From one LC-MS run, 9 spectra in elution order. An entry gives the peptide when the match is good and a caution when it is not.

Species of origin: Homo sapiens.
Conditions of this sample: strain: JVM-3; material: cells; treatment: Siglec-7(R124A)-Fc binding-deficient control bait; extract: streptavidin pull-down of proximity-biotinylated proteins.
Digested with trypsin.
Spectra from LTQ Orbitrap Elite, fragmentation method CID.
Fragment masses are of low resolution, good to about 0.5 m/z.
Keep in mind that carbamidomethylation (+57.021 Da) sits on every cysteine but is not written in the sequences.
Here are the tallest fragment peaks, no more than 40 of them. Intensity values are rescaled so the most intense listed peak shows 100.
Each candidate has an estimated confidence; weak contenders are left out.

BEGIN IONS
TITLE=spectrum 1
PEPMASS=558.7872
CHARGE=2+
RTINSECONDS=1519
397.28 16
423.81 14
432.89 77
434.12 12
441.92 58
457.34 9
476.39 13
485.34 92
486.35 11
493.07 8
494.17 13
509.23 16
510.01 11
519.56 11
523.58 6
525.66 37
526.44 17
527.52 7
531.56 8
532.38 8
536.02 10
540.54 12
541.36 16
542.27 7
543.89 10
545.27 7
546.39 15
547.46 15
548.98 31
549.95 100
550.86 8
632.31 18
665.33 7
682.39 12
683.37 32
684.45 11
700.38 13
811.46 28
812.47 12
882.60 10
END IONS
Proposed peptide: unknown

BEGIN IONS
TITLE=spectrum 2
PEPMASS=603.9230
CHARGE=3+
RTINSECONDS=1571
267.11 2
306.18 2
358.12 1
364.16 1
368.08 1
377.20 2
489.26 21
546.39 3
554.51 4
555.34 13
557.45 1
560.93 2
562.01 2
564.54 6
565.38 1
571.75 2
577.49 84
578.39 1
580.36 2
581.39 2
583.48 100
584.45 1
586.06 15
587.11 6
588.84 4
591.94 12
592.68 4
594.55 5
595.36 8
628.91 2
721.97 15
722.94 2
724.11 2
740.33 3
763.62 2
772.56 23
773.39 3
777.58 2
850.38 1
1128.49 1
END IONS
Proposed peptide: [Formyl]-THTGEKPYQCSECGK
Est. probability: 0.75
Lower-ranked matches: T[Formyl]HTGEKPYQCSECGK (0.15)
Same sequence; the site is what is uncertain.
Peak annotations (first sequence): b5 = 554.51 | b14^3+ or y14-H2O^3+ = 555.34 | y10^2+ = 628.91 | y12^2+ = 721.97 | y6 = 740.33 | y13^2+ = 772.56 | y9 = 1128.49

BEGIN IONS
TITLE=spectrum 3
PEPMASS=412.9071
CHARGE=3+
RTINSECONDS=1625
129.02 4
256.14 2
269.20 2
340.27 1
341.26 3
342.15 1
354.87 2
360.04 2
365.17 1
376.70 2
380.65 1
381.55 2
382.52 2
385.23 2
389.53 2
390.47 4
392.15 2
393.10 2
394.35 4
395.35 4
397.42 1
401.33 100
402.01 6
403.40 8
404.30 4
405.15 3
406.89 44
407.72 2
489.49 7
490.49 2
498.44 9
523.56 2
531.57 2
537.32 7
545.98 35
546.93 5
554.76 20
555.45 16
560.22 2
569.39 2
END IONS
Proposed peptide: KLSELERPHK
Est. probability: 0.85
Lower-ranked matches: nothing close
Peak annotations: y6^2+ = 390.47 | precursor-H2O^3+ = 406.89 | y8^2+ = 498.44 | y4 = 537.32 | b9^2+ = 545.98 | y9^2+ = 554.76

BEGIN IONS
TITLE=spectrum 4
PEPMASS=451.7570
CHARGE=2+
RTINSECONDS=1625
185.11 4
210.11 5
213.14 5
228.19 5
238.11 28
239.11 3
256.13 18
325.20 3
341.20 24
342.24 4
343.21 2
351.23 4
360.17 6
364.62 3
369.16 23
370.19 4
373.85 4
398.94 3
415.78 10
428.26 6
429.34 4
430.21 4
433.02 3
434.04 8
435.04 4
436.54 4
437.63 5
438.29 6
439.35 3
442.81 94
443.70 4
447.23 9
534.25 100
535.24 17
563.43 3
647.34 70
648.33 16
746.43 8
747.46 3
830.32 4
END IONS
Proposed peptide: [Formyl]-KVISSANR
Est. probability: 0.75
Lower-ranked matches: K[Formyl]VISSANR (0.10)
Same sequence; the site is what is uncertain.
Peak annotations (first sequence): a2 = 228.19 | b2-H2O = 238.11 | b2 = 256.13 | a3 = 341.20 | b3-H2O = 351.23 | y3 = 360.17 | b3 = 369.16 | b3 M+1 = 370.19 | y7^2+ = 373.85 | a4 = 428.26 | b4-H2O = 438.29 | precursor-H2O^2+ = 442.81 | y4 = 447.23 | y5 = 534.25 | y5 M+1 = 535.24 | y6 = 647.34 | y6 M+1 = 648.33 | y7 = 746.43 | y7 M+1 = 747.46

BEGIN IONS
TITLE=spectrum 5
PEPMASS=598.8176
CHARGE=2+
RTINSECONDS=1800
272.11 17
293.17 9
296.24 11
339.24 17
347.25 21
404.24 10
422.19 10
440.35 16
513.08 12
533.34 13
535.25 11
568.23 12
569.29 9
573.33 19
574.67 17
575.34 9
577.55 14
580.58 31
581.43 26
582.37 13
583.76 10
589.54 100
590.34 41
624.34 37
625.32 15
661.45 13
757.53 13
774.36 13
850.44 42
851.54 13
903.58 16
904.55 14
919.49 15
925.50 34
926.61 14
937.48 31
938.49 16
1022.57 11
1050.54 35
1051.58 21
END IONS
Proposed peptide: [Formyl]-SRPAPSPESIK
Est. probability: 0.50
Lower-ranked matches: S[Formyl]RPAPSPESIK (0.35)
Same sequence; the site is what is uncertain.
Peak annotations (first sequence): b2 = 272.11 | y3 = 347.25 | b4-H2O = 422.19 | b4 = 440.35 | y5 = 573.33 | precursor-H2O^2+ = 589.54 | b6 = 624.34 | b6 M+1 = 625.32 | y7 = 757.53 | b8 = 850.44 | b8 M+1 = 851.54 | b9-H2O = 919.49 | y9 = 925.50 | y9 M+1 = 926.61 | b9 = 937.48 | b9 M+1 = 938.49 | a10 = 1022.57 | b10 = 1050.54 | b10 M+1 = 1051.58

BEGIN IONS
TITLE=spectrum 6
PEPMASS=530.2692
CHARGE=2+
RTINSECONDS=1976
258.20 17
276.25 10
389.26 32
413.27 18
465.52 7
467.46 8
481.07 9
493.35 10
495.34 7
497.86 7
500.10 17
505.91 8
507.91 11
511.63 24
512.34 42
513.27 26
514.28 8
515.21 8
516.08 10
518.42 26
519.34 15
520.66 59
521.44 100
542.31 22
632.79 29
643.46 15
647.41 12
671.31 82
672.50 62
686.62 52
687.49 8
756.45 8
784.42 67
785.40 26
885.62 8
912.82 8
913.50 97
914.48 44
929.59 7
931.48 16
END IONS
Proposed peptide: [Formyl]-RVEEELEK
Est. probability: 0.60
Lower-ranked matches: nothing close
Peak annotations: y2-H2O = 258.20 | y2 = 276.25 | y3 = 389.26 | b3 = 413.27 | y4 = 518.42 | precursor-H2O^2+ = 521.44 | b4 = 542.31 | y5 = 647.41 | b5 = 671.31 | a6 = 756.45 | b6 = 784.42 | b6 M+1 = 785.40 | a7 = 885.62 | b7 = 913.50 | b7 M+1 = 914.48

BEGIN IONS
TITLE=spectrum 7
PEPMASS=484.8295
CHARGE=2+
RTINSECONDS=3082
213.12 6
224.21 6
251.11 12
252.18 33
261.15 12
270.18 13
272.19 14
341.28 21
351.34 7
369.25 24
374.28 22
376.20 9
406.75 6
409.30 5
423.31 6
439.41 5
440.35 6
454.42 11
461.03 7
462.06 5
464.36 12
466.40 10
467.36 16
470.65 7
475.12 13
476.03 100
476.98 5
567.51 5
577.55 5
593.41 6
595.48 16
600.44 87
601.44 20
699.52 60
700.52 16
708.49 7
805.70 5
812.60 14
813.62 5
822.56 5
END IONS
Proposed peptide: [Formyl]-KLVLILNK
Est. probability: 0.85
Lower-ranked matches: nothing close
Peak annotations: b2-H2O = 252.18 | y2 = 261.15 | b2 = 270.18 | a3 = 341.28 | b3-H2O = 351.34 | b3 = 369.25 | y3 = 374.28 | y7^2+ = 406.75 | b4-H2O = 464.36 | precursor-H2O^2+ = 476.03 | a5 = 567.51 | b5-H2O = 577.55 | b5 = 595.48 | y5 = 600.44 | y5 M+1 = 601.44 | y6 = 699.52 | y6 M+1 = 700.52 | b6 = 708.49 | y7 = 812.60 | y7 M+1 = 813.62 | b7 = 822.56

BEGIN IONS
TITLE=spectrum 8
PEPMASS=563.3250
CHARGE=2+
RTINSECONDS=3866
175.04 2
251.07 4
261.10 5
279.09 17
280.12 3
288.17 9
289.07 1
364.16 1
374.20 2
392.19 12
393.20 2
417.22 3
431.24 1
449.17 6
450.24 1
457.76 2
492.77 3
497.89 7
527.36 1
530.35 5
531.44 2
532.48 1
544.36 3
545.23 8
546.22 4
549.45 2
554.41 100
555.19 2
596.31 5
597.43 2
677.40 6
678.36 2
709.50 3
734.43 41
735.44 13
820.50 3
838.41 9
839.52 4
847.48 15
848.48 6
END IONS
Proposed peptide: [Formyl]-LHLGFIEIR
Est. probability: 0.85
Lower-ranked matches: nothing close
Peak annotations: a2 = 251.07 | b2-H2O = 261.10 | b2 = 279.09 | y2 = 288.17 | b3-H2O = 374.20 | b3 = 392.19 | b3 M+1 = 393.20 | y3 = 417.22 | b4-H2O = 431.24 | b4 = 449.17 | b4 M+1 = 450.24 | y8^2+ = 492.77 | y4 = 530.35 | y4 M+1 = 531.44 | precursor-H2O^2+ = 554.41 | b5 = 596.31 | b5 M+1 = 597.43 | y5 = 677.40 | y5 M+1 = 678.36 | b6 = 709.50 | y6 = 734.43 | y6 M+1 = 735.44 | b7-H2O = 820.50 | b7 = 838.41 | b7 M+1 = 839.52 | y7 = 847.48 | y7 M+1 = 848.48

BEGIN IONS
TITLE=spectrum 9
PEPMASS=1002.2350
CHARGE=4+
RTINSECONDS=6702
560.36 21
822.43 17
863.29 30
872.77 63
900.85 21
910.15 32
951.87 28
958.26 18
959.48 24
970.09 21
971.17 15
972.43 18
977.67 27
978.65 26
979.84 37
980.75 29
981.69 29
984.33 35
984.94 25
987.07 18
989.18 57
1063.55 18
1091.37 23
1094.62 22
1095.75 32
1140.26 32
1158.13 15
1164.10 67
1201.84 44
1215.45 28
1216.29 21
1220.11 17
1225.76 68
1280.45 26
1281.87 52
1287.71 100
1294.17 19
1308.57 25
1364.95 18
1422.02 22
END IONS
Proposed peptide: unidentified